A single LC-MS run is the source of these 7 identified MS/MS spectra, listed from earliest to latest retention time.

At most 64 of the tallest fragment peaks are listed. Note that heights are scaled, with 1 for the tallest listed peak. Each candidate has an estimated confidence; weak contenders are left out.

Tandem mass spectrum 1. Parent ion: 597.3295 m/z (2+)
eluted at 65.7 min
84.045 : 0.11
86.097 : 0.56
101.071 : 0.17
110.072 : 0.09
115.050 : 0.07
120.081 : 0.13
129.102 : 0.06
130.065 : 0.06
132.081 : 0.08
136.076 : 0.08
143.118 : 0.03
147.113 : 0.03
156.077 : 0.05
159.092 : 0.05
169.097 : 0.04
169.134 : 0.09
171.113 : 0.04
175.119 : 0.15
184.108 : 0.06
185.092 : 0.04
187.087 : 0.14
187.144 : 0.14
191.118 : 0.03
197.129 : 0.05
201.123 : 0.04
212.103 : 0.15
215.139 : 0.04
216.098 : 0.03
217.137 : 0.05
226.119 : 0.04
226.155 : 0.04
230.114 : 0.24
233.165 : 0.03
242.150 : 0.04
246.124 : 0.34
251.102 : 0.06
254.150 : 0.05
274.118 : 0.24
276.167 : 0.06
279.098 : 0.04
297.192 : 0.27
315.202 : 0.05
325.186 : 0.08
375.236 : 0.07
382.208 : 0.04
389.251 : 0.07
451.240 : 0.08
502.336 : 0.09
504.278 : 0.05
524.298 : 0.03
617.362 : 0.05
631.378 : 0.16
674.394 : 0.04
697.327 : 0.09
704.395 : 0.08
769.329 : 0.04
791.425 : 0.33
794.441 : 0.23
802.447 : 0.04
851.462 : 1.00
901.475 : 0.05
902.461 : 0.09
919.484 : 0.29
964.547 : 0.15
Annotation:
m/z 175.12: y1 +R
m/z 276.17: y2 +T
m/z 389.25: y3 +L
m/z 502.34: y4 +I
m/z 631.38: y5 +E
m/z 794.44: y6 +Y
m/z 851.46: y7 +G
m/z 964.55: y8 +I
m/z 230.11: b3 +AGT
m/z 524.30: y9-H2O²⁺
m/z 212.10: b3-H2O
m/z 325.19: b4-H2O
m/z 382.21: b5-H2O
m/z 101.07: a2
m/z 143.12: IG-CO internal
m/z 171.11: IG internal
m/z 187.14: TI-CO internal
m/z 197.13: TI-H2O internal
m/z 215.14: TI internal
m/z 84.05: immonium E-H2O
m/z 86.10: immonium L/I
m/z 136.08: immonium Y
Suggested sequence: AGTIGYEILTR (prob. 99%)
Modified residues: none
Residues whose order the peaks leave open: A1-T3

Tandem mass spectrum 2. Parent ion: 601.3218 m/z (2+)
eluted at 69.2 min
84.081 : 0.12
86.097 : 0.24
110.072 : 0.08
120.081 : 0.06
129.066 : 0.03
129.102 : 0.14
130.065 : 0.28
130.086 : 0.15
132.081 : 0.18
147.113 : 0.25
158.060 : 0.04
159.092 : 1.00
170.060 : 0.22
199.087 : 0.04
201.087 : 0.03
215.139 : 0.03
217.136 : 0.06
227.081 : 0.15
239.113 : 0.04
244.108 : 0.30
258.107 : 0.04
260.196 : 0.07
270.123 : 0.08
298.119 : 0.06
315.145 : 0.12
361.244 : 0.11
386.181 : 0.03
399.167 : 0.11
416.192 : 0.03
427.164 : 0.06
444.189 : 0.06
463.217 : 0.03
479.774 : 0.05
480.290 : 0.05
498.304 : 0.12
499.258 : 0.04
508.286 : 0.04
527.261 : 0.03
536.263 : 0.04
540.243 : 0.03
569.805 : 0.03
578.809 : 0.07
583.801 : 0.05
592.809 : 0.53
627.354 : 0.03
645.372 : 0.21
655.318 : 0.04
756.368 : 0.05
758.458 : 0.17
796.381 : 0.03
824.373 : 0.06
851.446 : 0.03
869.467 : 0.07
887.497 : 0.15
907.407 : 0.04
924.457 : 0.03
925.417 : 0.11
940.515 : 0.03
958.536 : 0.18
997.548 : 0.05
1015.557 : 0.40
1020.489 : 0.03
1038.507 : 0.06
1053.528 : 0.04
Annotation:
m/z 147.11: y1 +K
m/z 260.20: y2 +L
m/z 361.24: y3 +T
m/z 498.30: y4 +H
m/z 645.37: y5 +F
m/z 758.46: y6 +I
m/z 887.50: y7 +E
m/z 958.54: y8 +A
m/z 479.77: y8²⁺
m/z 1015.56: y9 +G
m/z 508.29: y9²⁺
m/z 244.11: b2 +WG
m/z 315.15: b3 +A
m/z 444.19: b4 +E
m/z 129.10: y1-H2O
m/z 130.09: y1-NH3
m/z 480.29: y4-H2O
m/z 997.55: y9-H2O
m/z 416.19: a4
m/z 592.81: precursor-NH3²⁺
m/z 129.07: GA internal
m/z 201.09: AE internal
m/z 215.14: TL internal
m/z 239.11: HT internal
m/z 258.11: GAE internal
m/z 386.18: FHT internal
m/z 527.26: EIFH internal
m/z 84.08: immonium K-NH3
m/z 86.10: immonium L/I
m/z 110.07: immonium H
m/z 120.08: immonium F
m/z 159.09: immonium W
Suggested sequence: WGAEIFHTLK (prob. 99%)
Modified residues: none
Residues whose order the peaks leave open: none

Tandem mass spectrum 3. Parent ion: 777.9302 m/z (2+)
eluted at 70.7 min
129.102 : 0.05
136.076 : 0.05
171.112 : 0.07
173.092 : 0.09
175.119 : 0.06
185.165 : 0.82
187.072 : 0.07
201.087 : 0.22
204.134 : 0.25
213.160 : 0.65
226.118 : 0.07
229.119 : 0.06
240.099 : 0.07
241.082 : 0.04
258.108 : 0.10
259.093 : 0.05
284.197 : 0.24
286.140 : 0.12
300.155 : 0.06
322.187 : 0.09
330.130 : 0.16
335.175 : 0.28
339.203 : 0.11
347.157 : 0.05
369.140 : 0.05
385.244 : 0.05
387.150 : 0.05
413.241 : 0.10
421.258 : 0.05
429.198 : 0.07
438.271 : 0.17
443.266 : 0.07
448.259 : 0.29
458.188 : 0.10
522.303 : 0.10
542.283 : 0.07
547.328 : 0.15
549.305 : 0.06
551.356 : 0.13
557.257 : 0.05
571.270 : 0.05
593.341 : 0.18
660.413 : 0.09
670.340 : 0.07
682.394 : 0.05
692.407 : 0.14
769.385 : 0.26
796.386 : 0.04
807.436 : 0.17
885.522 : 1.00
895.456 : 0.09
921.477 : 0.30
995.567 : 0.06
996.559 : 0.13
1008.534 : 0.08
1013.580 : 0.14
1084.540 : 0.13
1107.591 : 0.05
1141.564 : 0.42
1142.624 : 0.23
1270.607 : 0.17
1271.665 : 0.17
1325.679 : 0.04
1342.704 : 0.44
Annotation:
m/z 204.13: y2 +GK
m/z 335.18: y3 +M
m/z 448.26: y4 +I
m/z 547.33: y5 +V
m/z 660.41: y6 +L
m/z 885.52: y8 +PQ
m/z 443.27: y8²⁺
m/z 1013.58: y9 +Q
m/z 1142.62: y10 +E
m/z 1271.67: y11 +E
m/z 1342.70: y12 +A
m/z 213.16: b2 +IV
m/z 284.20: b3 +A
m/z 413.24: b4 +E
m/z 542.28: b5 +E
m/z 670.34: b6 +Q
m/z 895.46: b8 +PQ
m/z 1008.53: b9 +L
m/z 129.10: y1-H2O
m/z 996.56: y9-NH3
m/z 1325.68: y12-NH3
m/z 185.17: a2
m/z 385.24: a4
m/z 171.11: VA internal
m/z 173.09: AE-CO internal
m/z 201.09: AE internal
m/z 226.12: QP internal
m/z 240.10: EQ-H2O internal
m/z 241.08: EE-H2O internal
m/z 258.11: EQ internal
m/z 259.09: EE internal
m/z 300.16: VAE internal
m/z 330.13: AEE internal
m/z 339.20: PQL internal
m/z 369.14: EEQ-H2O internal
m/z 387.15: EEQ internal
m/z 429.20: VAEE internal
m/z 438.27: PQLV internal
m/z 458.19: AEEQ internal
m/z 551.36: PQLVI internal
m/z 682.39: PQLVIM internal
Suggested sequence: IVAEEQPQLVIMGK (prob. 99%)
Modified residues: none
Residues whose order the peaks leave open: I1-V2, P7-Q8, G13-K14
Probably mixed in: ADVEGYNDVATVFR/2 at m/z 778.37, with y1 175.12, b2 187.07, b3 286.14, y2 322.19, y3 421.26, y4 522.30, y5 593.34, y6 692.41, y7 807.44, y8 921.48, y9 1084.54, y10 1141.56, y11 1270.61

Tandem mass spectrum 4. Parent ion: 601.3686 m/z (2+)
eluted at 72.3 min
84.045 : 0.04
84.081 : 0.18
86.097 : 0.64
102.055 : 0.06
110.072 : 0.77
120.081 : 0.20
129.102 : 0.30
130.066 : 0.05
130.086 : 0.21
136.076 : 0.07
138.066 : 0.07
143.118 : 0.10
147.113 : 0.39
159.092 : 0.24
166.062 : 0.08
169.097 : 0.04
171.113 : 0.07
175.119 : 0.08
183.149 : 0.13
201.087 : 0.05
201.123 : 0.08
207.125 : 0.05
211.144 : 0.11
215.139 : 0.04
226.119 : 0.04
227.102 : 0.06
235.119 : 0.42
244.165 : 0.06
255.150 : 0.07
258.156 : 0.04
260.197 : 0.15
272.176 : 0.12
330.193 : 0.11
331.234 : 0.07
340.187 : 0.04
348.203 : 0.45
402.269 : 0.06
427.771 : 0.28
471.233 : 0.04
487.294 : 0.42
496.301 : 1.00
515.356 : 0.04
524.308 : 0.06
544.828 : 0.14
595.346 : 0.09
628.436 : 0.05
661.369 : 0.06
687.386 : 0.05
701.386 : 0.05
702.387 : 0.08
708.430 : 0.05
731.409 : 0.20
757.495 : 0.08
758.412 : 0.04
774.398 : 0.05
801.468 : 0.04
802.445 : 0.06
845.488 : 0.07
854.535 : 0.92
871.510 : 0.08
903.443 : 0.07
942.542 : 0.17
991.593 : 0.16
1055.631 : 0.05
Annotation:
m/z 147.11: y1 +K
m/z 260.20: y2 +L
m/z 331.23: y3 +A
m/z 402.27: y4 +A
m/z 515.36: y5 +L
m/z 628.44: y6 +I
m/z 854.54: y8 +PE
m/z 427.77: y8²⁺
m/z 991.59: y9 +H
m/z 496.30: y9²⁺
m/z 544.83: y10²⁺ +P
m/z 211.14: b2 +LP
m/z 348.20: b3 +H
m/z 687.39: b6 +PEI
m/z 871.51: b8 +LA
m/z 942.54: b9 +A
m/z 1055.63: b10 +L
m/z 129.10: y1-H2O
m/z 130.09: y1-NH3
m/z 487.29: y9-H2O²⁺
m/z 330.19: b3-H2O
m/z 183.15: a2
m/z 207.13: PH-CO internal
m/z 227.10: PE internal
m/z 235.12: PH internal
m/z 340.19: PEI internal
m/z 524.31: PEILA internal
m/z 595.35: PEILAA internal
m/z 84.05: immonium E-H2O
m/z 84.08: immonium K-NH3
m/z 86.10: immonium L/I
m/z 102.06: immonium E
m/z 110.07: immonium H
Suggested sequence: LPHPEILAALK (prob. 99%)
Modified residues: none
Residues whose order the peaks leave open: P4-E5

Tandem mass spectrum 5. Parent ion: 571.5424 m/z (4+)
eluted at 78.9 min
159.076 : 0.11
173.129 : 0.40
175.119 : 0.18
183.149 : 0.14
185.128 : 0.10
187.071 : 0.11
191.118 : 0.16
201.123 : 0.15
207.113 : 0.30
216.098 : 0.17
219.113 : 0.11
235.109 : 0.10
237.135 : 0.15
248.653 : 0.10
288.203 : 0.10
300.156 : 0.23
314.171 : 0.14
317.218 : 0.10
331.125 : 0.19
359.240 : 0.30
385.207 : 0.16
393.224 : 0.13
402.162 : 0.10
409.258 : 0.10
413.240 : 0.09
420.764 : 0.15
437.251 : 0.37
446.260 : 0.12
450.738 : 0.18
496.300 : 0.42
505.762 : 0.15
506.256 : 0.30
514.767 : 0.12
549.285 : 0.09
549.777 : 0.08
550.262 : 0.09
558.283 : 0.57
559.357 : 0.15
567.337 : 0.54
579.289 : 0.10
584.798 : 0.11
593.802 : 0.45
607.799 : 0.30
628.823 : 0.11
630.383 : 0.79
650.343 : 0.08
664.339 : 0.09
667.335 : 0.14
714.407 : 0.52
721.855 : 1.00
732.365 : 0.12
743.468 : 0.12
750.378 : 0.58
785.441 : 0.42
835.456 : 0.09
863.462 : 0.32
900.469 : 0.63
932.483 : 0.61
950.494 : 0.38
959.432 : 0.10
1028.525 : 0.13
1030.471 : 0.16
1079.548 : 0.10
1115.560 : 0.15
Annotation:
m/z 175.12: y1 +R
m/z 288.20: y2 +L
m/z 359.24: y3 +A
m/z 496.30: y4 +H
m/z 248.65: y4²⁺
m/z 567.34: y5 +A
m/z 714.41: y6 +F
m/z 785.44: y7 +A
m/z 393.22: y7²⁺
m/z 900.47: y8 +D
m/z 450.74: y8²⁺
m/z 1028.53: y9 +Q
m/z 514.77: y9²⁺
m/z 1115.56: y10 +S
m/z 558.28: y10²⁺
m/z 593.80: y11²⁺ +A
m/z 667.34: y12²⁺ +F
m/z 201.12: b2 +SI
m/z 437.25: b4 +VH
m/z 750.38: b7 +PTD
m/z 863.46: b8 +L
m/z 950.49: b9 +S
m/z 549.29: b10²⁺ +F
m/z 584.80: b11²⁺ +A
m/z 505.76: y9-H2O²⁺
m/z 506.26: y9-NH3²⁺
m/z 732.37: b7-H2O
m/z 932.48: b9-H2O
m/z 1079.55: b10-H2O
m/z 173.13: a2
m/z 409.26: a4
m/z 159.08: AS internal
m/z 185.13: AL internal
m/z 187.07: DA internal
m/z 191.12: FA-CO internal
m/z 207.11: SF-CO internal
m/z 216.10: SQ internal
m/z 219.11: FA internal
m/z 235.11: SF internal
m/z 237.14: VH internal
m/z 331.13: SQD internal
m/z 402.16: ASQD internal
Suggested sequence: SIVHPTDLSFASQDAFAHALR (prob. 99%)
Modified residues: none
Residues whose order the peaks leave open: S1-I2, V3-H4, P5-D7

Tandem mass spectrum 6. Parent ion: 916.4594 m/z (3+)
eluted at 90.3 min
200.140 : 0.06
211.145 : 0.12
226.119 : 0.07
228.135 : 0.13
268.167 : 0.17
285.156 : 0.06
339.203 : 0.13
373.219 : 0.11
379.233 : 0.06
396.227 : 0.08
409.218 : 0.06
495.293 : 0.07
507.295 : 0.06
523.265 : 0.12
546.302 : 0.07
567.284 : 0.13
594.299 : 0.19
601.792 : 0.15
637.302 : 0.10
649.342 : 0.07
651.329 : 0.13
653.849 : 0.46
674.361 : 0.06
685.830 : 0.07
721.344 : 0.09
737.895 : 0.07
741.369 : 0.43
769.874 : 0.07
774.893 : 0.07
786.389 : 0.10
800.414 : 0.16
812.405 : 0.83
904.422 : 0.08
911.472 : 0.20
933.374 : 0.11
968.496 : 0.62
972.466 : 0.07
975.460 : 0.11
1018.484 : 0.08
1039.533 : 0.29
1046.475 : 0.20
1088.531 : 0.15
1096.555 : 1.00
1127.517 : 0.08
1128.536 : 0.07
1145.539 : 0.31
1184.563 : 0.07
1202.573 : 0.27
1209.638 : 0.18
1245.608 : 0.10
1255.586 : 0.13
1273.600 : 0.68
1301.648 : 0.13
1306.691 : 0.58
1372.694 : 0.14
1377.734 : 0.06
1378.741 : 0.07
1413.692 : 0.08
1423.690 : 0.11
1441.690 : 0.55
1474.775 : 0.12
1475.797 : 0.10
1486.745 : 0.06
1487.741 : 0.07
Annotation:
m/z 409.22: y3 +AYR
m/z 523.27: y4 +N
m/z 594.30: y5 +A
m/z 741.37: y6 +F
m/z 812.41: y7 +A
m/z 911.47: y8 +V
m/z 968.50: y9 +G
m/z 1039.53: y10 +A
m/z 1096.56: y11 +G
m/z 1209.64: y12 +I
m/z 1306.69: y13 +P
m/z 653.85: y13²⁺
m/z 1377.73: y14 +A
m/z 1474.78: y15 +P
m/z 737.90: y15²⁺
m/z 1046.48: b10
m/z 1145.54: b11 +V
m/z 1202.57: b12 +G
m/z 1273.60: b13 +A
m/z 637.30: b13²⁺
m/z 685.83: b14²⁺ +P
m/z 1441.69: b15 +A
m/z 721.34: b15²⁺
m/z 769.87: b16²⁺ +P
m/z 1127.52: b11-H2O
m/z 1184.56: b12-H2O
m/z 1255.59: b13-H2O
m/z 1423.69: b15-H2O
m/z 1245.61: a13
m/z 1413.69: a15
m/z 211.15: PI internal
m/z 226.12: GAP internal
m/z 228.14: VGA internal
m/z 268.17: PIG internal
m/z 285.16: GAGV internal
m/z 339.20: APIG internal
m/z 379.23: PAPI internal
m/z 396.23: PIGAG internal
m/z 495.29: PIGAGV internal
m/z 507.30: PAPIGA internal
m/z 1378.74: y14 M+1
Suggested sequence: EANFYGGHGIVGAPAPIGAGVAFANAYR (prob. 99%)
Modified residues: none
Residues whose order the peaks leave open: E1-I10, A26-R28

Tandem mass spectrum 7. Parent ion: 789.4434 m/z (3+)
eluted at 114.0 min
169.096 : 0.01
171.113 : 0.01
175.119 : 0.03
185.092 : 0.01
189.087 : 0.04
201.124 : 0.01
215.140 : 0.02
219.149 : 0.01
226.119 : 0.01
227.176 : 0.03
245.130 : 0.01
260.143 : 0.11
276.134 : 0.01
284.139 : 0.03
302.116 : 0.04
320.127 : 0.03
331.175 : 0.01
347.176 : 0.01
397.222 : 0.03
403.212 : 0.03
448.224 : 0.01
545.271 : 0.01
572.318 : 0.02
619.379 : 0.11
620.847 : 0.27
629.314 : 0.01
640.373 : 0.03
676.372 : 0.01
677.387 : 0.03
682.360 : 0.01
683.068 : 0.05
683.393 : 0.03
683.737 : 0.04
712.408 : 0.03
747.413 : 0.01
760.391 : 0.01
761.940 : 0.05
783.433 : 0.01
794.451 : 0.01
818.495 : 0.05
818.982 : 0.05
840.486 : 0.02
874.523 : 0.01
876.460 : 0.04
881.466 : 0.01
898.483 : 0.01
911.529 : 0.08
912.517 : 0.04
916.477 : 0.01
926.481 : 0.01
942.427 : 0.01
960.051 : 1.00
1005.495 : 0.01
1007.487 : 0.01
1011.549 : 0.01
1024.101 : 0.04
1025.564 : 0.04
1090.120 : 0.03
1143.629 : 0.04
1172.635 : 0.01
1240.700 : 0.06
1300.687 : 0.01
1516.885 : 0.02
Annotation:
m/z 175.12: y1 +R
m/z 403.21: y3 +MP
m/z 629.31: y5 +PE
m/z 898.48: y7 +LR
m/z 619.38: y10²⁺ +LLI
m/z 712.41: y12²⁺ +AD
m/z 761.94: y13²⁺ +V
m/z 818.50: y14²⁺ +L
m/z 911.53: y15²⁺ +W
m/z 960.05: y16²⁺ +P
m/z 1024.10: y17²⁺ +K
m/z 683.07: y17³⁺
m/z 189.09: b2 +TS
m/z 320.13: b3 +M
m/z 448.22: b4 +K
m/z 545.27: b5 +P
m/z 881.47: y7-NH3
m/z 302.12: b3-H2O
m/z 926.48: b8-NH3
m/z 783.43: precursor-H2O³⁺
m/z 171.11: VA internal
m/z 227.18: LL internal
m/z 260.14: MK internal
m/z 284.14: PW internal
m/z 347.18: SMK internal
m/z 397.22: PWL internal
m/z 682.36: PWLVAD internal
Suggested sequence: TSMKPWLVADLLILRPEMPR (prob. 99%)
Modified residues: none
Residues whose order the peaks leave open: T1-S2, A9-D10, L14-R15, P16-E17, M18-P19

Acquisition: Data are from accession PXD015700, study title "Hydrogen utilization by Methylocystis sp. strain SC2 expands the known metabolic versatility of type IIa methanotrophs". Sample organism: Methylocystis hydrogenophila. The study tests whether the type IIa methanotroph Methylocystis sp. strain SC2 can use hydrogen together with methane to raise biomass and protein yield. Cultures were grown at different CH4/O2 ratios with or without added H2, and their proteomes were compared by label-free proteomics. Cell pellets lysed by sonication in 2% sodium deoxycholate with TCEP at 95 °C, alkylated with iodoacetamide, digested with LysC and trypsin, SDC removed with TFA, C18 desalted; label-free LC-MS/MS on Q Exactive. Recorded for this sample: strain: SC2; material: cells. The proteins underwent trypsin digestion. The instrument was Q Exactive.